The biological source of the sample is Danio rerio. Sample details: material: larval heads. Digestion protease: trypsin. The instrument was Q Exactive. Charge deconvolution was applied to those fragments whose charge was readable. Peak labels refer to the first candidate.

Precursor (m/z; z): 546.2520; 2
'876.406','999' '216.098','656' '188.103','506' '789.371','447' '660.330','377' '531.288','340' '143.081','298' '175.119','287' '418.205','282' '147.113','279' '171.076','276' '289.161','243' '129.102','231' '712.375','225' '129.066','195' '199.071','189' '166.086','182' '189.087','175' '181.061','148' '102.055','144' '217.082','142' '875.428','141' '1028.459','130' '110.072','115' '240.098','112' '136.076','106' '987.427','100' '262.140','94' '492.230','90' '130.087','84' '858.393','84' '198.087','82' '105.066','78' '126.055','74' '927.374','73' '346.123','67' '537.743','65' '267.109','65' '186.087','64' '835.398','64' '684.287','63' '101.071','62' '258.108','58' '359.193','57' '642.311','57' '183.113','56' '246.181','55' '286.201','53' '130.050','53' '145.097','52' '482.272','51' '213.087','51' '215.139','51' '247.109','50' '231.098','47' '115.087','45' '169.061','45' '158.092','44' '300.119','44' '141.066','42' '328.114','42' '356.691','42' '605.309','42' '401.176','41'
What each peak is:
y1: 175.119
y2: 289.161
y3: 418.205
y4: 531.288
y5: 660.330
y6: 789.371
y7: 876.406
b2: 216.098
y1-NH3: 158.092
y3-NH3: 401.176
y7-H2O: 858.393
b2-H2O: 198.087
b2-NH3: 199.071
a2: 188.103
prec-NH3 2+: 537.743
int TS-H2O: 171.076
int TS: 189.087
int SE: 217.082
int SEE-H2O: 328.114
int SEE: 346.123
immonium E: 102.055
Sequence: NTSEEIENR, probability 99%
Monoisotopic mass: 1090.4891 Da
Error: +0.3 ppm
Explained intensity: 58%
Cleavages seen: 7 of 8
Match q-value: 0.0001
From protein: Calpain-3 (capn3a, A0A8M6Z1H5)
Position in protein: 515-523
Organism: Danio rerio
Precursor neutral mass: 1090.489 Da